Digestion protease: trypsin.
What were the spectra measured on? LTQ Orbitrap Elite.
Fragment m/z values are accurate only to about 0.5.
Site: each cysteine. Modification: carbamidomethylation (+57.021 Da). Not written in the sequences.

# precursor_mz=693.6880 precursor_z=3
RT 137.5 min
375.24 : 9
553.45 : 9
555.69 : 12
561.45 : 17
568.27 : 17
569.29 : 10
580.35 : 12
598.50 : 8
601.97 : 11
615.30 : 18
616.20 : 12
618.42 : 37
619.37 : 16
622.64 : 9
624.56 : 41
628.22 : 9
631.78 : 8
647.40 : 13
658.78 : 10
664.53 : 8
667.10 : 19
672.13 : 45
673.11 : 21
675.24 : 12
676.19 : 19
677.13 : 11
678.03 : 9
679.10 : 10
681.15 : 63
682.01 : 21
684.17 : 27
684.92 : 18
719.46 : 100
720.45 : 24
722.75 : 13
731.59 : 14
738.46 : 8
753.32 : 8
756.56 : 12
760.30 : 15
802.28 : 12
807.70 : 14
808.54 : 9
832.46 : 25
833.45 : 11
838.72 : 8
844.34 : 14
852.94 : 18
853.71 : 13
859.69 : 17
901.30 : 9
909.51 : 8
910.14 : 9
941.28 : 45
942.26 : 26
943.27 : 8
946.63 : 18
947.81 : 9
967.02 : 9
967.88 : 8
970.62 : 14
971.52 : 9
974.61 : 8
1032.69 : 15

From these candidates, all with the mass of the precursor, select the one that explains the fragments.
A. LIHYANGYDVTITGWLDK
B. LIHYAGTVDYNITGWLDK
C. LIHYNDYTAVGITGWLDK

B, sequence LIHYAGTVDYNITGWLDK.

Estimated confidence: 99%
Assignments: 375.24 y3, 561.45 y4, 618.42 y5, 719.46 y6, 832.46 y7, 946.63 y8, 555.69 y9 2+, 598.50 b5, 756.56 b7, 970.62 b9, 624.56 b11 2+, 681.15 b12 2+, 731.59 b13 2+, 760.30 b14 2+, 852.94 b15 2+, 909.51 b16 2+, 967.02 b17 2+, 738.46 b7-H2O, 672.13 b12-H2O 2+, 619.37 y5 13C, 720.45 y6 13C, 833.45 y7 13C, 947.81 y8 13C, 971.52 b9 13C